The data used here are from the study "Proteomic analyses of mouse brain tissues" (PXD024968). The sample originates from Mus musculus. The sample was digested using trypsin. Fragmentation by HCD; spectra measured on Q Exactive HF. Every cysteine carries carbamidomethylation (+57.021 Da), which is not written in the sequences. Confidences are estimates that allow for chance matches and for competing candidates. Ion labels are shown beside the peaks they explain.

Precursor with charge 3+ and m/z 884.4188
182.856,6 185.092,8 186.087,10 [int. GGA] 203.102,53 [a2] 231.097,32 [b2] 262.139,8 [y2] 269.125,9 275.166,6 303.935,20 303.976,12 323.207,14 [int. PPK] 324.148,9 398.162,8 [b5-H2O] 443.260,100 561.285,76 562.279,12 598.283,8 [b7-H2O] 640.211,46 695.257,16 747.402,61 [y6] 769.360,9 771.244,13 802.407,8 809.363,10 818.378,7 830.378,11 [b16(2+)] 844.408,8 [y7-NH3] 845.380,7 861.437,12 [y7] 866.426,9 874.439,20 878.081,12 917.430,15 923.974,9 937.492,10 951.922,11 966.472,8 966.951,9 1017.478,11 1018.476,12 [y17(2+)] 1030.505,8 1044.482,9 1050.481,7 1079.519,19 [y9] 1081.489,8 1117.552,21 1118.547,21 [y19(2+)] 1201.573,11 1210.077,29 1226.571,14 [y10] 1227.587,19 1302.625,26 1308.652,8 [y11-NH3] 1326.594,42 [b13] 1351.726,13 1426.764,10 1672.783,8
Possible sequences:
* TEGGATVTVKDDQVFSMNPPKYDK plus an aluminium ion in place of three protons (+23.958 Da), site not determined [about even]